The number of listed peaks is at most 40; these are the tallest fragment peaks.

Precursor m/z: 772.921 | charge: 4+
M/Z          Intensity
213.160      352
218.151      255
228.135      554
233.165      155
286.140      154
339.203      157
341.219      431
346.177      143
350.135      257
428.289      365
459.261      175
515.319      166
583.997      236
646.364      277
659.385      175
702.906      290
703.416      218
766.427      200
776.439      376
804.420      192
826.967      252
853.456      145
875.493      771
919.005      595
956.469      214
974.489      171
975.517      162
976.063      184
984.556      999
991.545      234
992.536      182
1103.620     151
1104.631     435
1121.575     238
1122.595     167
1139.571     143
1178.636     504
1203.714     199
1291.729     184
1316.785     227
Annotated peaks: 218.15 is y2 +AK; 428.29 is y4 +PL; 515.32 is y5 +S; 646.36 is y6 +M; 984.56 is y9 +PQI; 1178.64 is y11 +GH; 1291.73 is y12 +I; 702.91 is y13^2 +L; 776.44 is y14^2 +F; 826.97 is y15^2 +T; 875.49 is y16^2 +P; 584.00 is y16^3; 919.01 is y17^2 +S; 992.54 is y27^3; 213.16 is b2 +LV; 804.42 is b7; 1139.57 is b10 +STF; 1103.62 is y10-H2O; 974.49 is b9-H2O; 286.14 is internal VGE; 339.20 is internal PQI; 346.18 is internal PTF; 350.14 is internal GEY; 459.26 is internal PTFL
Matches: {"LVGEYLESTFISPTFLIGHPQIMSPLAK": "firm"}
Intensity explained: 65%
Bonds covered: 16 of 27
Order not shown by the fragments: G3-E7, S8-F10, G18-H19, P20-I22, P25-L26, A27-K28

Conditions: Protease for the digest: trypsin. Fragmentation mode: HCD.